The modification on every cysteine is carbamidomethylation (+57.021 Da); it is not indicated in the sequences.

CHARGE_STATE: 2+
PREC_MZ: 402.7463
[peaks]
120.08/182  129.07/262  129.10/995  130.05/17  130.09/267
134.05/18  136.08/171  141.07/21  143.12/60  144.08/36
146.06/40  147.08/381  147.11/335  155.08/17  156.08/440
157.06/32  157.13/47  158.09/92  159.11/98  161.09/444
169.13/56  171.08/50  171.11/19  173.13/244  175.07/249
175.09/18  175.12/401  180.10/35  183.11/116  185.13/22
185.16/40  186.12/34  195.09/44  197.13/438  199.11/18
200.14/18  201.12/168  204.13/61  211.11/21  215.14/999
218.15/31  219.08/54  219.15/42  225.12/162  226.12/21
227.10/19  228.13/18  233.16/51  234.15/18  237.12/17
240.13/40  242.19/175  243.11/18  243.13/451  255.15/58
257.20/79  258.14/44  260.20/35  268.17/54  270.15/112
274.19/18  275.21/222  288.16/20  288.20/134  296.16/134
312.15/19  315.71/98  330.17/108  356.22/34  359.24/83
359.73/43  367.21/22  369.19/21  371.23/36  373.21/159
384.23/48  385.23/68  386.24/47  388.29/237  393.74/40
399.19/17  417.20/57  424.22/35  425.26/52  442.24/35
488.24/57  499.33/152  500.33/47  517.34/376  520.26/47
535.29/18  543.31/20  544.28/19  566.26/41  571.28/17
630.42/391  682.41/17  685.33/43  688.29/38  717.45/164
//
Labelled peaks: 147.11: y1; 275.21: y2; 388.29: y3; 517.34: y4; 630.42: y5; 315.71: y5++; 717.45: y6; 175.07: b2; 288.16: b3; 417.20: b4; 129.10: y1-H2O; 130.09: y1-NH3; 257.20: y2-H2O; 499.33: y4-H2O; 157.06: b2-H2O; 270.15: b3-H2O; 399.19: b4-H2O; 147.08: a2; 393.74: precursor-H2O++; 330.17: internal SLE; 356.22: internal LEI; 371.23: internal EIK
Candidate peptides:
1. SSLEIKK, 0.99
Formula: C35H65N9O12 | Monoisotopic mass: 803.4753 Da | Cleavages seen: 6 of 6 | Organism: Arabidopsis thaliana | Order not shown by the fragments: none

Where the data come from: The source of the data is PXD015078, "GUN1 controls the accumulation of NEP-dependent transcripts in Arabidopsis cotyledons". Organism(s): Arabidopsis thaliana. Experimental condition: strain: Col-0; genotype: wild type; material: seedlings (cotyledons); treatment: lincomycin; time: 6 days after sowing; extract: soluble protein fraction. Digestion: trypsin. Measured on Q Exactive.